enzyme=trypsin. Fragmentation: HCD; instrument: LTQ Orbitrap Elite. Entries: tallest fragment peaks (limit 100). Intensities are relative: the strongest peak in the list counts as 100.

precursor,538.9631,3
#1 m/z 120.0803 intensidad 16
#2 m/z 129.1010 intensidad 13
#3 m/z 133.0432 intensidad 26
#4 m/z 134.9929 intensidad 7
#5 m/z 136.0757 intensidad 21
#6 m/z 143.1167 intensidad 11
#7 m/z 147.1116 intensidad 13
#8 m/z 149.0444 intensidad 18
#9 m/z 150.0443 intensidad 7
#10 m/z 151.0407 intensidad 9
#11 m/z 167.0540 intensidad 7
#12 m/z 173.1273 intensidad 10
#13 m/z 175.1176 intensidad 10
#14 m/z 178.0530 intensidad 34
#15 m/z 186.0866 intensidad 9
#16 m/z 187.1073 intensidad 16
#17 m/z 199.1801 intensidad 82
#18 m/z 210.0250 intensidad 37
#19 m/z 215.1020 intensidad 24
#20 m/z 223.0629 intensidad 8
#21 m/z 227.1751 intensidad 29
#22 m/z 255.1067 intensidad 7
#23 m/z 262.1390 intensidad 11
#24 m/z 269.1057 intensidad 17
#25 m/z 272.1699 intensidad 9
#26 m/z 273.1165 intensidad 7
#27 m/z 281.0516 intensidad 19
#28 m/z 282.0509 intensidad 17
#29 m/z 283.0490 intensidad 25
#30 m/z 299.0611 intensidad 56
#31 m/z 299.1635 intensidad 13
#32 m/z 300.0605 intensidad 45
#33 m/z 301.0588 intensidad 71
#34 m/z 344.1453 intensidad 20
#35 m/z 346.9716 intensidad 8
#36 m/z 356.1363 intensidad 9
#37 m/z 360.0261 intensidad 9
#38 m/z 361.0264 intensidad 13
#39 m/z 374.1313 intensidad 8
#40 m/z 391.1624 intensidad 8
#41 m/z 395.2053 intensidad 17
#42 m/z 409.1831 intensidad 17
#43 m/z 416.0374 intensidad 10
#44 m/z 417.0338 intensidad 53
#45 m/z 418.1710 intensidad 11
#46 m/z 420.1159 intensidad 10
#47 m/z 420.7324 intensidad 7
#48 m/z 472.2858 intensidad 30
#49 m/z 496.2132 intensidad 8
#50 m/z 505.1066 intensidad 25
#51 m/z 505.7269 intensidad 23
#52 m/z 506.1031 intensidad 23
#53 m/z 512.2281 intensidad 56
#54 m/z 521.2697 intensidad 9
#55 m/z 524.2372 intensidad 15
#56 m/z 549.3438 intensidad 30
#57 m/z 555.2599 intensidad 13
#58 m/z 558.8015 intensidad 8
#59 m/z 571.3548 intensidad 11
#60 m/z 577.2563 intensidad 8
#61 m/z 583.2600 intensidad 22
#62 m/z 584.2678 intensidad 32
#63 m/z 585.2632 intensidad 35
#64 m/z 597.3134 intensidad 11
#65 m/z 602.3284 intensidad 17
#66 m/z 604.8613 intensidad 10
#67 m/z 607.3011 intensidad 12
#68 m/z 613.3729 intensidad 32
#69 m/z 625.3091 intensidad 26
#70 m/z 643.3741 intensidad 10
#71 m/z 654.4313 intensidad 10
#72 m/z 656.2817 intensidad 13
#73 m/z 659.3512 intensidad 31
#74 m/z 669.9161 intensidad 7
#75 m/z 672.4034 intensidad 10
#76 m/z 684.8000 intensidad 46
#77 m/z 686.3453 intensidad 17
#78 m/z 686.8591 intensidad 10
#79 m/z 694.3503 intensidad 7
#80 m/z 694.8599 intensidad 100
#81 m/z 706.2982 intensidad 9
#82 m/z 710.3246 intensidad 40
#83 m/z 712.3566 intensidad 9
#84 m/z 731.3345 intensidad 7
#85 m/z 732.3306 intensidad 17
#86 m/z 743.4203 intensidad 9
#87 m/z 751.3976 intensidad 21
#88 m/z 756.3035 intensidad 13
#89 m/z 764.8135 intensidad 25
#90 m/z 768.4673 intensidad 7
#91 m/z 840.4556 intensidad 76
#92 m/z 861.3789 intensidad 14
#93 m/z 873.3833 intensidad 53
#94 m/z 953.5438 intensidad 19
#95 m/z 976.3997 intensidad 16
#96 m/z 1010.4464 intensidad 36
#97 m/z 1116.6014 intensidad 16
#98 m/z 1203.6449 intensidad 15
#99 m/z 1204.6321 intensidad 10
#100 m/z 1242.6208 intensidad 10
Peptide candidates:
* LLANSYVPRPEIDK - almost certain, 99%
Mods: none; Molecular formula: C73H119N19O22; Monoisotopic mass: 1613.8777 Da; Share of listed intensity explained: 25%; Backbone bonds with an ion: 8 of 13; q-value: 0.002; Stretches of unproven order: V7-I12
Fragment ions:
| m/z | ion |
|---|---|
| 129.10 | y1-H2O+ |
| 136.08 | immonium Y |
| 147.11 | y1+ |
| 199.18 | a2+ |
| 227.18 | b2+ |
| 255.11 | ANS-H2O internal |
| 262.14 | y2+ |
| 273.12 | ANS internal |
| 558.80 | y9++ |
| 602.33 | y10++ |
| 659.35 | y11++ |
| 686.35 | y12-NH3++ |
| 694.86 | y12++ |
| 743.42 | b7-H2O+ |
| 751.40 | y13++ |
| 840.46 | b8-H2O+ |
| 953.54 | y8+ |
| 1116.60 | y9+ |
| 1203.64 | y10+ |